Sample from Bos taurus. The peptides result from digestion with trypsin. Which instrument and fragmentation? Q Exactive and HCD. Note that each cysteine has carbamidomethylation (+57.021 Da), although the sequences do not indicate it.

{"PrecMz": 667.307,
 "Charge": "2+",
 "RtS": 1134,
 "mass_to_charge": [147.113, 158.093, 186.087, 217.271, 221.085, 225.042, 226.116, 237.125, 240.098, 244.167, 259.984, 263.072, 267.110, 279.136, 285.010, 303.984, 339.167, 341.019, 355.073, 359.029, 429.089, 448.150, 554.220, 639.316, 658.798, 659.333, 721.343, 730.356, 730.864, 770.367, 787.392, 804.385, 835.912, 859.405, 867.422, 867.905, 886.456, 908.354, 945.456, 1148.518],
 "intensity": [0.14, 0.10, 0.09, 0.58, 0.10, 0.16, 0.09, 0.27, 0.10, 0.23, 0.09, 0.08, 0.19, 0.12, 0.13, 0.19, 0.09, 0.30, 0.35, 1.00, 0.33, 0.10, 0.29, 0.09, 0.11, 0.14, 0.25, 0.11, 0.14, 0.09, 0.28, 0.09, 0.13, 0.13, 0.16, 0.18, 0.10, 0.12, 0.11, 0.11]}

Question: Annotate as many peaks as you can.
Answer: 147.113 -> y1 +K | 244.167 -> y2 +P | 659.333 -> y6 | 787.392 -> y7 +Q | 886.456 -> y8 +V | 1148.518 -> y10 +DM[+15.9949] | 186.087 -> b2 +NA | 448.150 -> b4 +DM[+15.9949] | 770.367 -> y7-NH3 | 158.093 -> a2 | 658.798 -> p-NH3++

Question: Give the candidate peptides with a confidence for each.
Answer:
1. NADM[+15.9949]VQSQEAPK	very high

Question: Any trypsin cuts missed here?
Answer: Missed cleavages: none.